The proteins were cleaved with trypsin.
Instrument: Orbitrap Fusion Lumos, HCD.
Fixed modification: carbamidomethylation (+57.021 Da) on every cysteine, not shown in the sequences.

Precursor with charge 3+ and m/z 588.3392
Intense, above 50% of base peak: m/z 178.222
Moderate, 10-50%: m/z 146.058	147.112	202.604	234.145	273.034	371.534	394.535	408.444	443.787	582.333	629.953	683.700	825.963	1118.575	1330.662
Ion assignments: 147.112 = y1 +K, 234.145 = y2 +S, 443.787 = y9^2+, 1118.575 = b10, 582.333 = precursor-H2O^3+
Interpretation: ITTRFEEAGLKIVASK, 90%
Chemical formula: C79H135N21O24
Intensity explained: 31%
Cleavages seen: 4 of 15
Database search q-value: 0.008
Measured neutral mass: 1761.996 Da
Stretches of unproven order: I1-E7, A8-L10, K11-A14